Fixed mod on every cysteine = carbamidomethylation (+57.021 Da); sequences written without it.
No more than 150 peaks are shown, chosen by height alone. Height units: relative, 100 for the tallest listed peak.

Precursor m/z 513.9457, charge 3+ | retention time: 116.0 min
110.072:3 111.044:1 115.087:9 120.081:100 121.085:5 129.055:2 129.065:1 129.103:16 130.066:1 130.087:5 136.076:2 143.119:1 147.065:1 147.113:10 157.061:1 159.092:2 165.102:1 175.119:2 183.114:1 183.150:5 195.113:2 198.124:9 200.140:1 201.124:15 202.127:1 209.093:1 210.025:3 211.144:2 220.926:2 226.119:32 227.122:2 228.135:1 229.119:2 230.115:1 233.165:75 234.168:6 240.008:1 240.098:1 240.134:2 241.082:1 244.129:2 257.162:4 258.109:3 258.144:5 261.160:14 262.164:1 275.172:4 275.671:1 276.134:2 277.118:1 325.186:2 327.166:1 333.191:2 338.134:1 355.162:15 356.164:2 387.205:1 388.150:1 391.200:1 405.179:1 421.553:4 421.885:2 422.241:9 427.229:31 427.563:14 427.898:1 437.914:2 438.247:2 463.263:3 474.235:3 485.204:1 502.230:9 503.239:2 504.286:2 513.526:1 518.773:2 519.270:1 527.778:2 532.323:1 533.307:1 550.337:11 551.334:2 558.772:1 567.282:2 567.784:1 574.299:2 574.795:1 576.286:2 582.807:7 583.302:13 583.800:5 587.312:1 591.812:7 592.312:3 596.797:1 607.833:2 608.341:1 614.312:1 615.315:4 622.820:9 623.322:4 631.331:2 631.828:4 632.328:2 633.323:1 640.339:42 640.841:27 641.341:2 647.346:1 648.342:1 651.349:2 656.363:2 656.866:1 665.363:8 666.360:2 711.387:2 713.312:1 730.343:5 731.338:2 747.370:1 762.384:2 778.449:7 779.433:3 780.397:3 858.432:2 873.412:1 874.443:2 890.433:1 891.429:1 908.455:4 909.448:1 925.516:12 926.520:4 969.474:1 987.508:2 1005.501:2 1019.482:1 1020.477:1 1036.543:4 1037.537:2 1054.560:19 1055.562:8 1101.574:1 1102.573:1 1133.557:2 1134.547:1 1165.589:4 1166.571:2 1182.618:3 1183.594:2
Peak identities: {"147.113": "y1+ +K", "275.172": "y2+ +Q", "422.241": "y3+ +F", "550.337": "y4+ +K", "665.363": "y5+ +D", "778.449": "y6+ +L", "925.516": "y7+ +F", "463.263": "y7++", "1054.560": "y8+ +E", "527.778": "y8++", "1182.618": "y9+ +Q", "591.812": "y9++", "640.339": "y10++ +P", "427.229": "y10+++", "261.160": "b2+ +FL", "615.315": "b5+ +PQE", "762.384": "b6+ +F", "129.103": "y1-H2O+", "130.087": "y1-NH3+", "257.162": "y2-H2O+", "258.144": "y2-NH3+", "532.323": "y4-H2O+", "533.307": "y4-NH3+", "1036.543": "y8-H2O+", "518.773": "y8-H2O++", "1165.589": "y9-NH3+", "582.807": "y9-H2O++", "583.302": "y9-NH3++", "631.331": "y10-H2O++", "631.828": "y10-NH3++", "1101.574": "b9-NH3+", "233.165": "a2+", "183.150": "int. LP-CO", "198.124": "int. PQ-CO", "201.124": "int. LD-CO", "211.144": "int. LP", "226.119": "int. PQ", "229.119": "int. LD", "230.115": "int. QE-CO", "240.098": "int. QE-H2O", "244.129": "int. DK", "258.109": "int. QE", "276.134": "int. FQ", "277.118": "int. EF", "355.162": "int. PQE", "391.200": "int. DKF", "405.179": "int. QEF", "502.230": "int. PQEF", "504.286": "int. FLDK", "730.343": "int. PQEFLD", "120.081": "imm(F)", "121.085": "imm(F) isotope", "202.127": "int. LD-CO isotope", "227.122": "int. PQ isotope", "234.168": "a2+ isotope", "262.164": "b2+ isotope", "356.164": "int. PQE isotope", "427.563": "y10+++ isotope", "427.898": "y10+++ 2nd isotope", "519.270": "y8-H2O++ isotope", "583.800": "y9-NH3++ isotope", "592.312": "y9++ isotope", "632.328": "y10-NH3++ isotope", "640.841": "y10++ isotope", "641.341": "y10++ 2nd isotope", "926.520": "y7+ isotope", "1037.537": "y8-H2O+ isotope", "1055.562": "y8+ isotope", "1102.573": "b9-NH3+ isotope"}
Putative IDs: {"FLPQEFLDKFQK": "99%"}
Precursor mass error: +1.3 ppm | Neutral mass: 1538.815 Da

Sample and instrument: Digested with trypsin. The experiment used Q Exactive as its mass spectrometer.